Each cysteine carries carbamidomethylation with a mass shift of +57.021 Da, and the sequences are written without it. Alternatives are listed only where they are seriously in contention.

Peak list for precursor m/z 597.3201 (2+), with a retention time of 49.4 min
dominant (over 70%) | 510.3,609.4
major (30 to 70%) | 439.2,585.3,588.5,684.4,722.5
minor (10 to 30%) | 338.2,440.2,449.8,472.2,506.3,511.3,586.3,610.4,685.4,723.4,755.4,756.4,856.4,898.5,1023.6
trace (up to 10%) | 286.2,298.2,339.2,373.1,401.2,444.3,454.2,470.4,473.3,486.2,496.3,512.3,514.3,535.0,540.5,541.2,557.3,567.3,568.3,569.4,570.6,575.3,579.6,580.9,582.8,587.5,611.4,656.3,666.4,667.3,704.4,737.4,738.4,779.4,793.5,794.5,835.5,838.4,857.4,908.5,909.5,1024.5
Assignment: AVDDALVATYR
Reliability: 99%
Competing matches: nothing close
PTMs: none
Error: +14.1 ppm
Intensity explained: 80%
Cleavages seen: 8 of 10
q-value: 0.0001
Residues the ladder does not order: A1-V2, Y10-R11
Peaks accounted for: 286.2 (b3); 338.2 (y2); 401.2 (b4); 439.2 (y3); 440.2 (y3 iso1); 444.3 (a5); 454.2 (b5-H2O); 472.2 (b5); 473.3 (b5 iso1); 510.3 (y4); 511.3 (y4 iso1); 567.3 (b6-H2O); 585.3 (b6); 586.3 (b6 iso1); 588.5 (p-H2O++); 609.4 (y5); 610.4 (y5 iso1); 666.4 (b7-H2O); 667.3 (b7-H2O iso1); 684.4 (b7); 685.4 (b7 iso1); 704.4 (y6-H2O); 722.5 (y6); 723.4 (y6 iso1); 737.4 (b8-H2O); 755.4 (b8); 756.4 (b8 iso1); 793.5 (y7); 794.5 (y7 iso1); 838.4 (b9-H2O); 856.4 (b9); 857.4 (b9 iso1); 908.5 (y8); 909.5 (y8 iso1); 1023.6 (y9); 1024.5 (y9 iso1)

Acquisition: Conditions of this sample: organism: Azotobacter chroococcum; strain: NCIMB 8003; material: cells. Proteolysis: trypsin. The measurements used Orbitrap Fusion as the mass spectrometer and CID for fragmentation. MS2 resolution: low (0.5 m/z tolerance).